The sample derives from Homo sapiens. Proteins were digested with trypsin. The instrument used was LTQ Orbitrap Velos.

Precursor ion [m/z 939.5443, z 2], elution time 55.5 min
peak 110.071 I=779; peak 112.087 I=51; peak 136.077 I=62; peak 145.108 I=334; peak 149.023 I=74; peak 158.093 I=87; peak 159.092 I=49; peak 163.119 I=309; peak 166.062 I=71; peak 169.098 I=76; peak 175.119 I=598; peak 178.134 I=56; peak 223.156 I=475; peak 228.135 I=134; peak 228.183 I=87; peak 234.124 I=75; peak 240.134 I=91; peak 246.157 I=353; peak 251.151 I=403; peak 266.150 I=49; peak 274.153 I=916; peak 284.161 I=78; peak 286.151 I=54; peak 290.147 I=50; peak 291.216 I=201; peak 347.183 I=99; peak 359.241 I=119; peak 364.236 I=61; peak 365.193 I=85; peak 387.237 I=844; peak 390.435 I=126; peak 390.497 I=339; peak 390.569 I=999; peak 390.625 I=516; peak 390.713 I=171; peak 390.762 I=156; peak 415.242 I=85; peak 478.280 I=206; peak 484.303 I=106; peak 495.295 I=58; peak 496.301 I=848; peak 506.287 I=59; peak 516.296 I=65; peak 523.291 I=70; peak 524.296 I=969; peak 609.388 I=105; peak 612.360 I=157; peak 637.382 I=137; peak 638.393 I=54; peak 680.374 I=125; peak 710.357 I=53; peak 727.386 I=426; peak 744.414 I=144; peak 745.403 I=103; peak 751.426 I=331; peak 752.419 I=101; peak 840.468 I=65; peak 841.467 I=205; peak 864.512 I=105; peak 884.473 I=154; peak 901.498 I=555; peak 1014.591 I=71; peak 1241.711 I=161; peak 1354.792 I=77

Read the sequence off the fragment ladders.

Since the precursor at m/z 939.5443 has charge 2+, its neutral mass is 1877.074 Da.

y ladder from the C-terminus, baseline water + proton = 19.018:
y1 175.119: +156.101 = R
y2 290.147: +115.028 = D
y ion 901.498: +611.351 = residues left unassigned
y ion 1014.591: +113.093 = L/I
y ion 1241.711: +227.120 = a gap (could be A + R, or L/I + N, or Q + V, in either order)
y ion 1354.792: +113.081 = L/I
Last y ion to MH+: 523.29 = residues left unassigned

b series, read from the N-terminus, starting from a proton (1.007):
b1 274.153: +273.146 = E with the terminal +144.10
b2 387.237: +113.084 = L/I
b3 524.296: +137.059 = H
b4 637.382: +113.086 = L/I
b5 751.426: +114.044 = N
b6 864.512: +113.086 = L/I

These steps get as far as [+144.1021]-ELHLNLL[611.351]DR, leaving the gaps open. Mass does not tell L from I, so L stands for either.

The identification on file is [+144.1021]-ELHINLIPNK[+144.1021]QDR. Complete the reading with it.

The gap of 611.351 is PNK[+144.1021]Q, calculated 611.351.
Its calculated mass is 1877.073 Da, and the precursor gives 1877.074.

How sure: 99%
Fragment matches:
y1 +R: 175.12
y2 +D: 290.15
y6: 901.50
y7 +I: 1014.59
y9 +NL: 1241.71
y10 +I: 1354.79
b1 +[+144.1021]-E: 274.15
b2 +L: 387.24
b3 +H: 524.30
b4 +I: 637.38
b5 +N: 751.43
b6 +L: 864.51
y1-NH3: 158.09
y6-NH3: 884.47
y9-H2O++: 612.36
b3-H2O: 506.29
a1: 246.16
a2: 359.24
a3: 496.30
a4: 609.39
internal LH-CO: 223.16
internal IN: 228.14
internal LH: 251.15
internal LHI: 364.24
internal HIN: 365.19
internal LHIN: 478.28
internal PNK[+144.1021]: 484.30
internal PNK[+144.1021]QD: 727.39
imm H: 110.07
imm R-NH3: 112.09
whole tag: 145.11